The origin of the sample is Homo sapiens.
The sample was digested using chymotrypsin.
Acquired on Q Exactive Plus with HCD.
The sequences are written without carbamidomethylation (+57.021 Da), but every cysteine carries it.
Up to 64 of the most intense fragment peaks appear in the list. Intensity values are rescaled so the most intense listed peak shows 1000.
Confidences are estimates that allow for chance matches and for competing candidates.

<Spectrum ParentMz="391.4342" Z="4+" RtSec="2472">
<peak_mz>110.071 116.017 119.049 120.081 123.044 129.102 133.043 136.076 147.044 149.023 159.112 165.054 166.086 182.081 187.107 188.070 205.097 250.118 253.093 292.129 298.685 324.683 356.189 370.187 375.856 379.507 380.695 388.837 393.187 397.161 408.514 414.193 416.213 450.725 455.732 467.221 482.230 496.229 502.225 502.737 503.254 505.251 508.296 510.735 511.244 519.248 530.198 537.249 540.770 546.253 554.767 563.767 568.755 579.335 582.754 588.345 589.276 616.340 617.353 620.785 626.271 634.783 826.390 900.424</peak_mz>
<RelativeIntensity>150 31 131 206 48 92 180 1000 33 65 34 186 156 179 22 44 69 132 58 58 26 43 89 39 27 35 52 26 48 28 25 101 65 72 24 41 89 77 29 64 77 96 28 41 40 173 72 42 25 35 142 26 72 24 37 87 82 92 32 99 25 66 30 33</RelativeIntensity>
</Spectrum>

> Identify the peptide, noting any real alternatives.
NYHDTRIHACLY
Assignment confidence: 0.99

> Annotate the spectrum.
y1 at 182.081, b4 at 530.198, b7 at 900.424, b8++ at 519.248, b9++ at 554.767, b10++ at 634.783, b3-H2O at 397.161, b8-NH3++ at 510.735, b9-NH3++ at 546.253, b10-NH3++ at 626.271, a2 at 250.118, internal HD at 253.093, internal TRIH at 508.296, immonium H at 110.071, immonium C(cam) at 133.043, immonium Y at 136.076

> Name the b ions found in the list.
b4, b7, b8, b9 and b10.

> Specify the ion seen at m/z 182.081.
The signal at m/z 182.081 is annotated y1: the last residue (Y), charge 1+.

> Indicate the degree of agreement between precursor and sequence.
The calculated m/z is 391.4347, so the error is -1.2 ppm.